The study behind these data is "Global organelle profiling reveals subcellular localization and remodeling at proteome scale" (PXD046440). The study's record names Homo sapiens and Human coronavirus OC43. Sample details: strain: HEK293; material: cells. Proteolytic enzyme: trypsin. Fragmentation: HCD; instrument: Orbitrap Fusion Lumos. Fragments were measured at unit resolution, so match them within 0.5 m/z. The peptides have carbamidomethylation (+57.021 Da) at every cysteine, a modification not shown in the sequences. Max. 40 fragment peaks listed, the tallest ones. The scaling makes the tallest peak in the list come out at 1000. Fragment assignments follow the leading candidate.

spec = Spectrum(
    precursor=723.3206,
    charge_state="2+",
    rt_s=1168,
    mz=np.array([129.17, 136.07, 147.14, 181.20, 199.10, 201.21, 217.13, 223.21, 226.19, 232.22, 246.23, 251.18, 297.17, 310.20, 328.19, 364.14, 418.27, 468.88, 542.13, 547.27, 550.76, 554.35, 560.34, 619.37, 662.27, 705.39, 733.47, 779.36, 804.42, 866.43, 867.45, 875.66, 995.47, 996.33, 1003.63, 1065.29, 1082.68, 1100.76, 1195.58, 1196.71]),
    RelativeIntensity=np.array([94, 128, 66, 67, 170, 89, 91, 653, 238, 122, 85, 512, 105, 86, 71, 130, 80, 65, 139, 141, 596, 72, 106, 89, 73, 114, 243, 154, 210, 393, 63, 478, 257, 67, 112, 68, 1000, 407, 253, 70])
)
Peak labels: 232.22: y2+ | 418.27: y4+ | 619.37: y6+ | 310.20: y6++ | 779.36: y7+ | 866.43: y8+ | 995.47: y9+ | 1082.68: y10+ | 1195.58: y11+ | 251.18: b2+ | 364.14: b3+ | 223.21: a2+ | 136.07: immonium Y | 867.45: y8+ isotope | 996.33: y9+ isotope | 1196.71: y11+ isotope
First choice: SYLSESCNSSVGR
Match probability: 0.99
Calculated monoisotopic mass: 1444.6253 Da | Precursor error: +1.0 ppm | Intensity explained: 51% | Bonds covered: 8 of 12 | From protein: Nuclear protein MDM1 (MDM1, Q8TC05) | Order taken from the database: S1-Y2, N8-S9, S10-V11, G12-R13